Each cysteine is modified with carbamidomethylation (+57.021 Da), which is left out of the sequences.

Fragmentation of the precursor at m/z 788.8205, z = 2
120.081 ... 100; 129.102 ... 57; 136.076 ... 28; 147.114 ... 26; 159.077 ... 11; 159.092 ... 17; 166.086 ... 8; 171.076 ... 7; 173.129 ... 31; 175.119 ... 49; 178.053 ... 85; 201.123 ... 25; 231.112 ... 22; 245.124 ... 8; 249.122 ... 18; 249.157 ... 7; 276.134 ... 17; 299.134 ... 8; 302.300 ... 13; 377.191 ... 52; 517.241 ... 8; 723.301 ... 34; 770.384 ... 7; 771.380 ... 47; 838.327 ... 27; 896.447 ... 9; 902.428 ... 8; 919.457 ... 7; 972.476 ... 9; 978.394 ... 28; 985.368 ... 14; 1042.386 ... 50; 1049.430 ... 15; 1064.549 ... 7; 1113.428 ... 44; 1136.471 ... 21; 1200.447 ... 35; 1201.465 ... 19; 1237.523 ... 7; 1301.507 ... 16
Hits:
1. GAFTSAGM(ox)DGSSDW(ox)R	90%
PTMs: oxidation on M8 and oxidation on W14; Formula: C64H93N19O26S; Mass error: +0.3 ppm; Intensity explained: 56%; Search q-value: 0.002; Observed mass: 1575.626 Da
Peaks accounted for: immonium F (120.081), internal SA (159.077), immonium W (159.092), y1+ (175.119), internal FT-H2O (231.112), internal FT (249.122), b3+ (276.134), y2+ (377.191), b6-H2O+ (517.241), y6+ (723.301), y7+ (838.327), y9-CH4SO+ (978.394), y8+ (985.368), y9+ (1042.386), y10-CH4SO+ (1049.430), y10+ (1113.428), b13+ (1200.447), y12+ (1301.507)

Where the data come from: Digested with trypsin.